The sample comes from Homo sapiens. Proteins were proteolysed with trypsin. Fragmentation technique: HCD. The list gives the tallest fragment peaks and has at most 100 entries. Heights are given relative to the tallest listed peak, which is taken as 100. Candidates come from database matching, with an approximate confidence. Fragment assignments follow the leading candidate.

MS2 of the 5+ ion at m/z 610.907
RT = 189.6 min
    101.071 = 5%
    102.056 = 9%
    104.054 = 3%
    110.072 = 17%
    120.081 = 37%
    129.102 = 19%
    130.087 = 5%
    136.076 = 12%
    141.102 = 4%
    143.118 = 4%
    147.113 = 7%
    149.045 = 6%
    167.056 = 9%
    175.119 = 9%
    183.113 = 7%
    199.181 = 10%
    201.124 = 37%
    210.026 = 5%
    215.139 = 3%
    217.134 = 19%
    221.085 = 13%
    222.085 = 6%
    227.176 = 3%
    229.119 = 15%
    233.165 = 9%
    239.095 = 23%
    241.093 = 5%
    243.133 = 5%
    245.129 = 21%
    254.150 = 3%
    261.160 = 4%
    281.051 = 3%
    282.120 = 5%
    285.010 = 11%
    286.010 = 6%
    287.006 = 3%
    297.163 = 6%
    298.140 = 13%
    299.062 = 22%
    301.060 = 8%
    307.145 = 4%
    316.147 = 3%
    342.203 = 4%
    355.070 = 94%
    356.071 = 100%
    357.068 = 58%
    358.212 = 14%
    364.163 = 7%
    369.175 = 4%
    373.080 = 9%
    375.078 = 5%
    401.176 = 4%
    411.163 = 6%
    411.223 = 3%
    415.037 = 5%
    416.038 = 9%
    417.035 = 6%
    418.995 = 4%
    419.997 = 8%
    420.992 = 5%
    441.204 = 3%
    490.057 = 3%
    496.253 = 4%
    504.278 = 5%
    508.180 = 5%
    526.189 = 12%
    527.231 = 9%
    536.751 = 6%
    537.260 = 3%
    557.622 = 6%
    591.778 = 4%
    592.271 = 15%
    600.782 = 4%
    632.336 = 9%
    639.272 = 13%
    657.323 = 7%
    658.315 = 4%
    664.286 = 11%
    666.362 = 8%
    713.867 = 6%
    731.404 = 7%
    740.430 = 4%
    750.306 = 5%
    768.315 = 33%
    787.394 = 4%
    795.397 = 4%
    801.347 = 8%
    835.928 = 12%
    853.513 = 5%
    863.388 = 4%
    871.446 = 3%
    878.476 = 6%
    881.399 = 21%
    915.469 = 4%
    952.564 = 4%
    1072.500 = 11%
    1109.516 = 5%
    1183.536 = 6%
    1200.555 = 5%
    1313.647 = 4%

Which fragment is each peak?
101.071 = imm Q; 102.056 = imm E; 110.072 = imm H; 120.081 = imm F; 129.102 = y1-H2O; 130.087 = y1-NH3; 136.076 = imm Y; 147.113 = y1; 282.120 = b3; 298.140 = internal DLS-H2O; 307.145 = y2; 316.147 = internal DLS; 342.203 = internal LLD; 358.212 = internal PFL; 364.163 = y3; 401.176 = y6++; 411.163 = b4; 441.204 = b8++; 508.180 = b5-H2O; 526.189 = b5; 527.231 = y4; 536.751 = y9++; 557.622 = y14+++; 591.778 = y10-H2O++; 592.271 = y10-NH3++; 600.782 = y10++; 639.272 = b6; 657.323 = y11++; 664.286 = y5; 713.867 = y12++; 750.306 = b7-H2O; 768.315 = b7; 787.394 = y13++; 801.347 = y6; 835.928 = y14++; 863.388 = b8-H2O; 871.446 = y15++; 881.399 = b8; 915.469 = b25+++; 1072.500 = y9; 1109.516 = b10; 1183.536 = y10-NH3; 1200.555 = y10; 1313.647 = y11

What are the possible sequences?
SGHEDLELLDLSAPFLIQGTIHHYGC(+57.02)K [0.99]

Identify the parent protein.
Protection of telomeres protein 1 (POT1, Q9NUX5), residues 478 to 504.